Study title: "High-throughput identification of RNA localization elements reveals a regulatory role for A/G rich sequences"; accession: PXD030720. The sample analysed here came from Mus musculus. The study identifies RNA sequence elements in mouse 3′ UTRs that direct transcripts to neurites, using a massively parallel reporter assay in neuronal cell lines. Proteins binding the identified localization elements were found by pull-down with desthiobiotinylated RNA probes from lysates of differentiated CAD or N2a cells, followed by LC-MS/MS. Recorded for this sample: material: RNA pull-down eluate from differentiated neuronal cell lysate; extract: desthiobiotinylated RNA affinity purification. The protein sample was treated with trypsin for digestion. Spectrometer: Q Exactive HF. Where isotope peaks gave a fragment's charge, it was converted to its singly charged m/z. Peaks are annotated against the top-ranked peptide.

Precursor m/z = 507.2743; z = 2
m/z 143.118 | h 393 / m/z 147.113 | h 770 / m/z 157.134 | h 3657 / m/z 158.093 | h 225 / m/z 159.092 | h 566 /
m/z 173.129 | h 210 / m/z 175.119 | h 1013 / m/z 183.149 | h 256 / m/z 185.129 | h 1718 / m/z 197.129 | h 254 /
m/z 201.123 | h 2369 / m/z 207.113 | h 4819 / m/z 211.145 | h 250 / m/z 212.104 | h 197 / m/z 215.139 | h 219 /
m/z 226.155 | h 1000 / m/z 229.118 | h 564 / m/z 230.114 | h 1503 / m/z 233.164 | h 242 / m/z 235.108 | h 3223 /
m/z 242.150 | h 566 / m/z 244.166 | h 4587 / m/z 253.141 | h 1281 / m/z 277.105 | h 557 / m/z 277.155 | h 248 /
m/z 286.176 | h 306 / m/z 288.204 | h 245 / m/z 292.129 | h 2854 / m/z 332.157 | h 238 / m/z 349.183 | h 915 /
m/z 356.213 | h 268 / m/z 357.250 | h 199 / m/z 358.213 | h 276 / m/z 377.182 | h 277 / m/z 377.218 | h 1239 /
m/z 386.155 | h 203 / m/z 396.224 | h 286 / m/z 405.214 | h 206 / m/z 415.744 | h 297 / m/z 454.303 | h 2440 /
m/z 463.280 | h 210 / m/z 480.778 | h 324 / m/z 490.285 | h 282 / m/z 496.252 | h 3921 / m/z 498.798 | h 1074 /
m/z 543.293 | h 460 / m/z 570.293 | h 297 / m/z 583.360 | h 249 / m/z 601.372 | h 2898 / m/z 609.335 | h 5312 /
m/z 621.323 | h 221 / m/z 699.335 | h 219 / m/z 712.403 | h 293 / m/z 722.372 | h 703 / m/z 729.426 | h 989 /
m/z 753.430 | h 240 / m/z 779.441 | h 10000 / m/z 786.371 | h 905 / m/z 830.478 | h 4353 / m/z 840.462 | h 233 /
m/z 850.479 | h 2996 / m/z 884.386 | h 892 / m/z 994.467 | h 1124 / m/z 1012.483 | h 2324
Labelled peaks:
y1	175.119
y3	349.183
y4	496.252
y5	609.335
y7	779.441
y8	850.479
b2	235.108
b3	292.129
b4	405.214
y1-NH3	158.093
y3-NH3	332.157
a2	207.113
a4	377.218
AGL internal	242.150
Proposed peptide: YAGLLFSSR, 99%
PTMs: none
Calculated mass: 1012.5342 Da
Mass error: -0.1 ppm
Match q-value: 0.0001
Protein's organism: Mus musculus
Precursor neutral mass: 1012.534 Da
Residues whose order the peaks leave open: none